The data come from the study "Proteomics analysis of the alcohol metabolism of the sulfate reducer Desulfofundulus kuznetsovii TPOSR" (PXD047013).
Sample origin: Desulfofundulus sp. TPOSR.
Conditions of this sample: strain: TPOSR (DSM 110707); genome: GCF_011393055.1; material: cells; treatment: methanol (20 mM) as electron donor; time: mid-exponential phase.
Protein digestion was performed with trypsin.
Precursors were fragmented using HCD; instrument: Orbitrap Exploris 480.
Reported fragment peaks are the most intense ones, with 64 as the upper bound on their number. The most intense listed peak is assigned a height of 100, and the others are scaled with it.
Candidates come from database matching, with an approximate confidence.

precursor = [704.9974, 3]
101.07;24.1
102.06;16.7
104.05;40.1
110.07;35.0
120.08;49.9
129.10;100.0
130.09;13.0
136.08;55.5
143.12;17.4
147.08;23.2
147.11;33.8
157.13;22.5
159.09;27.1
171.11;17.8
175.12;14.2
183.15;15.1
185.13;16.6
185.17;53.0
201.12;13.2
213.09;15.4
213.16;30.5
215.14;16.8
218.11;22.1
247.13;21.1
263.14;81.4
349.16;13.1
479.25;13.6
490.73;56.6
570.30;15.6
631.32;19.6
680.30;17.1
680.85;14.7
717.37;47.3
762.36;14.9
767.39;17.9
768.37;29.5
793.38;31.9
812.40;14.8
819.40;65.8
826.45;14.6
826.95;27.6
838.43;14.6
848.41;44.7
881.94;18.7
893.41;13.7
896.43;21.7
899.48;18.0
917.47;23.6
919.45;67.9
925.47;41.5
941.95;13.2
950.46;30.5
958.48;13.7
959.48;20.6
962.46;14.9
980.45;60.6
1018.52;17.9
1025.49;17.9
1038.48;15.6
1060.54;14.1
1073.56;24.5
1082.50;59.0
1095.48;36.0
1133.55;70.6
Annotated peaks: 147.11 y1+ | 631.32 y5+ | 768.37 y6+ | 980.45 y8+ | 490.73 y8++ | 1095.48 y9+ | 570.30 b5+ | 717.37 b6+ | 848.41 b7+ | 919.45 b8+ | 1018.52 b9+ | 1133.55 b10+ | 129.10 y1-H2O+ | 130.09 y1-NH3+ | 147.08 y2-NH3++ | 893.41 b16-H2O++ | 104.05 immonium M | 110.07 immonium H | 120.08 immonium F | 136.08 immonium Y
Candidate peptides:
- NIRDAFMAVDPDHASYYK (prob. 0.90)
PTMs: none
Chemical formula: C94H137N25O29S
Calculated monoisotopic mass: 2111.9735 Da
Explained intensity: 45%
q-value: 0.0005
From protein: Zinc transport system substrate-binding protein (SAMN02745219_02043, A0A1M6HM04)
Observed mass: 2111.970 Da
Order not fixed by the main ion series: N1-A5, P11-D12, A14-Y17